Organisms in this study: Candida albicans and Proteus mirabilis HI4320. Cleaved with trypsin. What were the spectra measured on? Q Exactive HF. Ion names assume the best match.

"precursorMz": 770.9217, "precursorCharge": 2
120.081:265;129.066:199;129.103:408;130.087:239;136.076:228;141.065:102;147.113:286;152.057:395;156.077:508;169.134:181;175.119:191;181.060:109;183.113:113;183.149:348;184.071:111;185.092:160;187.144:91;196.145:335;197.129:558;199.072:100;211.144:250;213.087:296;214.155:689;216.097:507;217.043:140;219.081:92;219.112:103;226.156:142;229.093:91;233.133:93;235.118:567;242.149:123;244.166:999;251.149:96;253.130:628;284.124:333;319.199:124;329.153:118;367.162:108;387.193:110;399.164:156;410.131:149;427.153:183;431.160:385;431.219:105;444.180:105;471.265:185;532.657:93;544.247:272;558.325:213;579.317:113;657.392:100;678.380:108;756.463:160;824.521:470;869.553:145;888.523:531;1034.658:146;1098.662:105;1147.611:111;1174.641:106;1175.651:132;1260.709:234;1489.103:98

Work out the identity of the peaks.
147.113 is y1 +K | 244.166 is y2 +P | 558.325 is y6 | 657.392 is y7 +V | 756.463 is y8 +V | 869.553 is y9 +I | 242.149 is b2 +QL | 129.103 is y1-H2O | 130.087 is y1-NH3 | 226.156 is y2-H2O | 214.155 is a2

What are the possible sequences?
{"QLPDAM(+15.99)IVVTGGVPK": "near certain, 99%"}